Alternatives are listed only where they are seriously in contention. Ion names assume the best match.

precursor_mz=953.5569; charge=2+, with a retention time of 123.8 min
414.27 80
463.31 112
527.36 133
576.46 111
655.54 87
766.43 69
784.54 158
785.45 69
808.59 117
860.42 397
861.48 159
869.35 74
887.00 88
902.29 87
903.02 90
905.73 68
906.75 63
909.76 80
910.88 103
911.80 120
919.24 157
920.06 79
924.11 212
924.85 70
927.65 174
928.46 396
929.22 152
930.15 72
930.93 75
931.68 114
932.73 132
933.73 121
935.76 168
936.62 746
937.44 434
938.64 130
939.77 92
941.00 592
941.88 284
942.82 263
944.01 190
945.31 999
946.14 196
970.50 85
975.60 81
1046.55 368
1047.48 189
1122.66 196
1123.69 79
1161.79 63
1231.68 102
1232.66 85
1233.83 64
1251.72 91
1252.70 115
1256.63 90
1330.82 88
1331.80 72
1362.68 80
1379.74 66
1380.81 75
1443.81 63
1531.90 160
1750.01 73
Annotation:
463.31  y2
576.46  y3
860.42  y6
975.60  y7
1122.66  y8
1251.72  y9
1379.74  y10
414.27  b2
527.36  b3
655.54  b4
784.54  b5
931.68  b6
1046.55  b7
1231.68  b9
1330.82  b10
1443.81  b11
1362.68  y10-NH3
766.43  b5-H2O
785.45  b5 isotope
861.48  y6 isotope
1047.48  b7 isotope
1123.69  y8 isotope
1232.66  b9 isotope
1331.80  b10 isotope
Match: (tmt)-ALLQEFDNAVLSK(tmt) (confident)
Molecular formula: C81[13C]8H146N18[15N]2O25 | Calculated mass: 1905.0977 Da | Bond coverage: 9 of 12 | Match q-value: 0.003 | From protein: Kinesin-like protein KIF23 (KIF23, Q02241) | Organism: Homo sapiens | Observed mass: 1905.099 Da | Order not shown by the fragments: A1-L2, N8-A9, S12-K13

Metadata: Organism of origin: Homo sapiens. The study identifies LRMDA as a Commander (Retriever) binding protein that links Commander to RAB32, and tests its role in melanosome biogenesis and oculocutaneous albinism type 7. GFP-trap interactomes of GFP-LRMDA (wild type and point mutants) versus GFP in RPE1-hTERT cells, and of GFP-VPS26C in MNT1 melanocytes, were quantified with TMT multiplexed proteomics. Sample details: material: GFP-trap pulldown from cultured cells; treatment: GFP-trap pull-down; method: TMT 10plex, high-pH fractionated, SPS-MS3, Proteome Discoverer result file. Protease used: trypsin. The fragmentation method was CID. MS2 resolution: low (0.5 m/z tolerance).